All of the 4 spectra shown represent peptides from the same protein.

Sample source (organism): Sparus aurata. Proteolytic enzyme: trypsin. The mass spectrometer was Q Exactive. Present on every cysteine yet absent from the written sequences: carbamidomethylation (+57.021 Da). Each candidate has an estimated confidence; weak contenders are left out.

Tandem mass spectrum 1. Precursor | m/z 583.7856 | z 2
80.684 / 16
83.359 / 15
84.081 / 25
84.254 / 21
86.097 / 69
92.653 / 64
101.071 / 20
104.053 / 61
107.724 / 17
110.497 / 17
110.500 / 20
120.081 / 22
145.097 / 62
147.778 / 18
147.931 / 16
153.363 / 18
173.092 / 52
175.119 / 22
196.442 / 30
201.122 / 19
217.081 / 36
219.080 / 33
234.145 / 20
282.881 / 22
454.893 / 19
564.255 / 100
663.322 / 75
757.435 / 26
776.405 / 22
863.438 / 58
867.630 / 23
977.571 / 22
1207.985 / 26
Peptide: TAMSLVGNMSR, 99%
Explained peaks:
80.684 / 16 <unassigned>
83.359 / 15 <unassigned>
84.081 / 25 <unassigned>
84.254 / 21 <unassigned>
86.097 / 69 <immonium L/I>
92.653 / 64 <unassigned>
101.071 / 20 <unassigned>
104.053 / 61 <immonium M>
107.724 / 17 <unassigned>
110.497 / 17 <unassigned>
110.500 / 20 <unassigned>
120.081 / 22 <unassigned>
145.097 / 62 <a2>
147.778 / 18 <unassigned>
147.931 / 16 <unassigned>
153.363 / 18 <unassigned>
173.092 / 52 <b2>
175.119 / 22 <y1>
196.442 / 30 <unassigned>
201.122 / 19 <SL internal>
217.081 / 36 <unassigned>
219.080 / 33 <MS internal>
234.145 / 20 <unassigned>
282.881 / 22 <unassigned>
454.893 / 19 <unassigned>
564.255 / 100 <y5>
663.322 / 75 <y6>
757.435 / 26 <unassigned>
776.405 / 22 <y7>
863.438 / 58 <y8>
867.630 / 23 <unassigned>
977.571 / 22 <unassigned>
1207.985 / 26 <unassigned>

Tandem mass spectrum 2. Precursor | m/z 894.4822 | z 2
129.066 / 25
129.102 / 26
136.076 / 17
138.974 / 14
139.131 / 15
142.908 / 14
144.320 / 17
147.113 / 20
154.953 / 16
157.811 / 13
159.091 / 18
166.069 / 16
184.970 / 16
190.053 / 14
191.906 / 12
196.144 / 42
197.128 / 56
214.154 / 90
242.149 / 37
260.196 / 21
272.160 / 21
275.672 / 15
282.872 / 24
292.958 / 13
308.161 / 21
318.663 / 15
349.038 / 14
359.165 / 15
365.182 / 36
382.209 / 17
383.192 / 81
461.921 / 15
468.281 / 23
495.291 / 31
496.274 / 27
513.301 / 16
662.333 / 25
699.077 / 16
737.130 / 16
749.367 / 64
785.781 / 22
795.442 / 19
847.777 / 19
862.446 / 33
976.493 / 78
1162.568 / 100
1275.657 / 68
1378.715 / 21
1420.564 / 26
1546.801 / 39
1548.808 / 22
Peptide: QITGLLWNLSSADELK, 99%
Explained peaks:
129.066 / 25 <unassigned>
129.102 / 26 <y1-H2O>
136.076 / 17 <unassigned>
138.974 / 14 <unassigned>
139.131 / 15 <unassigned>
142.908 / 14 <unassigned>
144.320 / 17 <unassigned>
147.113 / 20 <y1>
154.953 / 16 <unassigned>
157.811 / 13 <unassigned>
159.091 / 18 <immonium W>
166.069 / 16 <unassigned>
184.970 / 16 <unassigned>
190.053 / 14 <unassigned>
191.906 / 12 <unassigned>
196.144 / 42 <unassigned>
197.128 / 56 <unassigned>
214.154 / 90 <a2>
242.149 / 37 <b2>
260.196 / 21 <y2>
272.160 / 21 <ITG internal>
275.672 / 15 <unassigned>
282.872 / 24 <unassigned>
292.958 / 13 <unassigned>
308.161 / 21 <unassigned>
318.663 / 15 <unassigned>
349.038 / 14 <unassigned>
359.165 / 15 <unassigned>
365.182 / 36 <unassigned>
382.209 / 17 <b4-H2O>
383.192 / 81 <b4-NH3>
461.921 / 15 <unassigned>
468.281 / 23 <unassigned>
495.291 / 31 <b5-H2O>
496.274 / 27 <b5-NH3>
513.301 / 16 <b5>
662.333 / 25 <y6>
699.077 / 16 <unassigned>
737.130 / 16 <unassigned>
749.367 / 64 <y7>
785.781 / 22 <unassigned>
795.442 / 19 <b7-NH3>
847.777 / 19 <unassigned>
862.446 / 33 <y8>
976.493 / 78 <y9>
1162.568 / 100 <y10>
1275.657 / 68 <y11>
1378.715 / 21 <unassigned>
1420.564 / 26 <unassigned>
1546.801 / 39 <y14>
1548.808 / 22 <unassigned>

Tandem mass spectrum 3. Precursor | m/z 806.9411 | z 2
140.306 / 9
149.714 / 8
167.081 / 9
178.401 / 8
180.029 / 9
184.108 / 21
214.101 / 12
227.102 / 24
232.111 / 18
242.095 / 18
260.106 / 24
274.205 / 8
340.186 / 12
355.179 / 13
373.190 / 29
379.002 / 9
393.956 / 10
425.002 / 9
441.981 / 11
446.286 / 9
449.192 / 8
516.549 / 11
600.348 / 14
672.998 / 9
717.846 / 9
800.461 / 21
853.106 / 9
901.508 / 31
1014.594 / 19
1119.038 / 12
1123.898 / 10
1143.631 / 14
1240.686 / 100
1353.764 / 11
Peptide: QMLPELTSLLTNPR, 99%
Explained peaks:
140.306 / 9 <unassigned>
149.714 / 8 <unassigned>
167.081 / 9 <unassigned>
178.401 / 8 <unassigned>
180.029 / 9 <unassigned>
184.108 / 21 <unassigned>
214.101 / 12 <unassigned>
227.102 / 24 <PE internal>
232.111 / 18 <a2>
242.095 / 18 <b2-H2O>
260.106 / 24 <b2>
274.205 / 8 <unassigned>
340.186 / 12 <LPE internal>
355.179 / 13 <b3-H2O>
373.190 / 29 <b3>
379.002 / 9 <unassigned>
393.956 / 10 <unassigned>
425.002 / 9 <unassigned>
441.981 / 11 <unassigned>
446.286 / 9 <unassigned>
449.192 / 8 <unassigned>
516.549 / 11 <unassigned>
600.348 / 14 <y5>
672.998 / 9 <unassigned>
717.846 / 9 <unassigned>
800.461 / 21 <y7>
853.106 / 9 <unassigned>
901.508 / 31 <y8>
1014.594 / 19 <y9>
1119.038 / 12 <unassigned>
1123.898 / 10 <unassigned>
1143.631 / 14 <y10>
1240.686 / 100 <y11>
1353.764 / 11 <y12>

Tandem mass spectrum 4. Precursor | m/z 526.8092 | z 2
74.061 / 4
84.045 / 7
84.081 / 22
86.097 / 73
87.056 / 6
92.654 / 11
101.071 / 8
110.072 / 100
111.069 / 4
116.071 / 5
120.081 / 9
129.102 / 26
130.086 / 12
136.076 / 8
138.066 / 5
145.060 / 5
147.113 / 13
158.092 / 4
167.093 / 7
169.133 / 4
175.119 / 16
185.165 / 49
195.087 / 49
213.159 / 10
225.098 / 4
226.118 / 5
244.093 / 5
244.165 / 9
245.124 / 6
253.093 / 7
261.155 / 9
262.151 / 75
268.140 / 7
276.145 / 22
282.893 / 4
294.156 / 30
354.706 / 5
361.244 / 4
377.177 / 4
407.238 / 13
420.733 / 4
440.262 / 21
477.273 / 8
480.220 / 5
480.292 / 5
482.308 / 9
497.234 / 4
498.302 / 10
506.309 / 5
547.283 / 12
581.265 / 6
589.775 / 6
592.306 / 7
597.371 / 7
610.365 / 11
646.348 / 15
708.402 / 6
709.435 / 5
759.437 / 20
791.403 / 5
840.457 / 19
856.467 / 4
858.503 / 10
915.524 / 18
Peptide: VLDQVHTIK, 99%
Explained peaks:
74.061 / 4 <immonium T>
84.045 / 7 <immonium Q-NH3>
84.081 / 22 <immonium K-NH3>
86.097 / 73 <immonium L/I>
87.056 / 6 <unassigned>
92.654 / 11 <unassigned>
101.071 / 8 <immonium Q>
110.072 / 100 <immonium H>
111.069 / 4 <unassigned>
116.071 / 5 <unassigned>
120.081 / 9 <unassigned>
129.102 / 26 <y1-H2O>
130.086 / 12 <y1-NH3>
136.076 / 8 <unassigned>
138.066 / 5 <unassigned>
145.060 / 5 <unassigned>
147.113 / 13 <y1>
158.092 / 4 <unassigned>
167.093 / 7 <unassigned>
169.133 / 4 <unassigned>
175.119 / 16 <unassigned>
185.165 / 49 <a2>
195.087 / 49 <unassigned>
213.159 / 10 <b2>
225.098 / 4 <unassigned>
226.118 / 5 <unassigned>
244.093 / 5 <unassigned>
244.165 / 9 <unassigned>
245.124 / 6 <unassigned>
253.093 / 7 <unassigned>
261.155 / 9 <unassigned>
262.151 / 75 <unassigned>
268.140 / 7 <unassigned>
276.145 / 22 <unassigned>
282.893 / 4 <unassigned>
294.156 / 30 <unassigned>
354.706 / 5 <y6-NH3^2>
361.244 / 4 <y3>
377.177 / 4 <unassigned>
407.238 / 13 <unassigned>
420.733 / 4 <y7^2>
440.262 / 21 <unassigned>
477.273 / 8 <y8^2>
480.220 / 5 <DQVH internal>
480.292 / 5 <y4-H2O>
482.308 / 9 <unassigned>
497.234 / 4 <unassigned>
498.302 / 10 <y4>
506.309 / 5 <unassigned>
547.283 / 12 <unassigned>
581.265 / 6 <unassigned>
589.775 / 6 <unassigned>
592.306 / 7 <unassigned>
597.371 / 7 <y5>
610.365 / 11 <unassigned>
646.348 / 15 <unassigned>
708.402 / 6 <y6-NH3>
709.435 / 5 <unassigned>
759.437 / 20 <unassigned>
791.403 / 5 <unassigned>
840.457 / 19 <y7>
856.467 / 4 <unassigned>
858.503 / 10 <unassigned>
915.524 / 18 <unassigned>

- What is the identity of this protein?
  Plakophilin 1 (PKP1, A0A671YI06).

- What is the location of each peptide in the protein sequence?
  VLDQVHTIK (36-44), QITGLLWNLSSADELK (350-365), TAMSLVGNMSR (595-605), QMLPELTSLLTNPR (616-629).

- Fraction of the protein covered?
  Out of 727 residues, 50; that is 7%.